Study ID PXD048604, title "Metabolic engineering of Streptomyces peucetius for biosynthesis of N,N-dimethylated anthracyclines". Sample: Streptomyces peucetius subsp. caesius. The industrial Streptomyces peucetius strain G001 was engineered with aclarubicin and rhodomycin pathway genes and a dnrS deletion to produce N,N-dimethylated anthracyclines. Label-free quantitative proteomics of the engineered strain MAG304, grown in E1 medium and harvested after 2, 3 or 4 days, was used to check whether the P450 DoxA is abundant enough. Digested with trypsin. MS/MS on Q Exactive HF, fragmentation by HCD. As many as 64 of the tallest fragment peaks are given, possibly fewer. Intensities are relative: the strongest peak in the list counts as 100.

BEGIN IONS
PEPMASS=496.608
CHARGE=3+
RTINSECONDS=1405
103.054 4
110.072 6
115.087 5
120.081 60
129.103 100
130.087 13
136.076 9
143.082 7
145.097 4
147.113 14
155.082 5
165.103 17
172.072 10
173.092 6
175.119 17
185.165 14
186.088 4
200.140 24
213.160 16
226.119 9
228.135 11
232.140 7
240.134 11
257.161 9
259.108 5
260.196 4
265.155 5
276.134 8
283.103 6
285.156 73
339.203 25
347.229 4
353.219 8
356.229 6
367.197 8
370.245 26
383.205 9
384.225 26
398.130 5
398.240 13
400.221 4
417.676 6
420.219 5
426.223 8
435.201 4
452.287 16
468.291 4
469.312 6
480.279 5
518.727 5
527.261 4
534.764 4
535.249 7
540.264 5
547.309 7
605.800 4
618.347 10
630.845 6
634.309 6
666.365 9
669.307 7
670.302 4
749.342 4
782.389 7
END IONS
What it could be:
- (+57.02)-VAKEAADKAAESLK	85%
- none of these	15%
Intensity explained: 32% | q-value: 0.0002 | Protein: Large ribosomal subunit protein bL12 (rplL, A0ABY6I9Y2) | Residues whose order the peaks leave open: E4-K8, A10-E11
Labelled peaks: 147.113 (y_1); 260.196 (y_2); 347.229 (y_3); 547.309 (y_5); 618.347 (y_6); 630.845 (y_12^2); 666.365 (y_13^2); 228.135 (b_2); 356.229 (b_3); 130.087 (y_1-NH3); 265.155 (y_5-H2O^2); 339.203 (b_3-NH3); 129.103 (a_1); 200.140 (a_2); 400.221 (int. AKEA)